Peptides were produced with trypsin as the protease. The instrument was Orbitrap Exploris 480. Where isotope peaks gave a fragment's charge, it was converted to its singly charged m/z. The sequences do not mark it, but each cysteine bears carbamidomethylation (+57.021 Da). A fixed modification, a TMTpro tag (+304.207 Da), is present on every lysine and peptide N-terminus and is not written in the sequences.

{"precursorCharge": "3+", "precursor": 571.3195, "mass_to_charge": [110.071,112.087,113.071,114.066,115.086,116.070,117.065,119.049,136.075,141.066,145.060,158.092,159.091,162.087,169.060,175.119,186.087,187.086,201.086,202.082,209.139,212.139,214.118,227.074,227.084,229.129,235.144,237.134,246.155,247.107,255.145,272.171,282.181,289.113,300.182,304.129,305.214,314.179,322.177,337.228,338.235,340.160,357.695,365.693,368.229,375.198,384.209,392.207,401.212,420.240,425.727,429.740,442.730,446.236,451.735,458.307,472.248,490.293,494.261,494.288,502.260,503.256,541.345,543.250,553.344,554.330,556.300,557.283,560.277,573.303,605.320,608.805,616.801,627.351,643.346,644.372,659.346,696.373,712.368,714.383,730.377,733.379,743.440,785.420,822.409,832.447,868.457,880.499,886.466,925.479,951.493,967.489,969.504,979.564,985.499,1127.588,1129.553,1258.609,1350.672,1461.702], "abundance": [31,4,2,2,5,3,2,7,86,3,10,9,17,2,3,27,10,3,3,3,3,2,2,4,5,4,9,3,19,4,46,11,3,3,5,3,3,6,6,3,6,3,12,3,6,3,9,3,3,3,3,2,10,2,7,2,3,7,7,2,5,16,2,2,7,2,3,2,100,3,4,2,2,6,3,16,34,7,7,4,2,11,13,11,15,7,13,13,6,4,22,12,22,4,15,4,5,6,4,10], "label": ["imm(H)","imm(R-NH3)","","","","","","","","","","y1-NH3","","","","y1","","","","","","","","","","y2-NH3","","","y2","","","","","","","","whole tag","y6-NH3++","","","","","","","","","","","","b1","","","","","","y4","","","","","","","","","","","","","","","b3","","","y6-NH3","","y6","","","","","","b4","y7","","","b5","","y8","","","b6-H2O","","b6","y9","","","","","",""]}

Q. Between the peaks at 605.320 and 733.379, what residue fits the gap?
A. The spacing comes out at 128.059. That corresponds to glutamine (Q), residue mass 128.059.

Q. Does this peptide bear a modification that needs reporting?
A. None to report.

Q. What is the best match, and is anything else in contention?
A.
- DGQQVHVGEVLAR | 0.99

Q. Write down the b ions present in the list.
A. b1, b3, b4, b5 and b6.

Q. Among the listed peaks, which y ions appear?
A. y1, y2, y4, y6, y7, y8 and y9.

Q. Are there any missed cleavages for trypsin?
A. Zero.